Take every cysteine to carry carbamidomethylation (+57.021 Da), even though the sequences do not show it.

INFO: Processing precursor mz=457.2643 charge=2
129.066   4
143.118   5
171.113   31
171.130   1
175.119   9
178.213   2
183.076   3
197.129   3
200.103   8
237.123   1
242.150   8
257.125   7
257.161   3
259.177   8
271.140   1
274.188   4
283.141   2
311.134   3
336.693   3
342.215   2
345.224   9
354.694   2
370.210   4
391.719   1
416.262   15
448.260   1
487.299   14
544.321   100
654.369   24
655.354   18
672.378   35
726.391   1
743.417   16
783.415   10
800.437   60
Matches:
1. LGAQGAAAVR: secure
Elemental formula: C38H68N14O12
Calculated monoisotopic mass: 912.5141 Da
Cleavages seen: 9 of 9
Protein's organism: Trichoplusia ni
Annotated peaks: 175.119 y1+, 274.188 y2+, 345.224 y3+, 416.262 y4+, 487.299 y5+, 544.321 y6+, 672.378 y7+, 336.693 y7++, 743.417 y8+, 800.437 y9+, 171.113 b2+, 242.150 b3+, 370.210 b4+, 257.161 y2-NH3+, 655.354 y7-NH3+, 726.391 y8-NH3+, 783.415 y9-NH3+, 143.118 a2+, 342.215 a4+, 448.260 precursor-H2O++, 129.066 GA internal, 200.103 AQ internal, 257.125 GAQ internal, 271.140 GAAA internal

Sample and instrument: Species in the dataset: Spodoptera frugiperda and Trichoplusia ni. Experimental condition: strain: High Five; material: cells; extract: tryptic peptides, high pH reversed-phase prefractionated; method: MaxQuant Andromeda peak list, HCD FTMS. Enzyme: trypsin. Note that fragments of known charge are reported as if singly charged.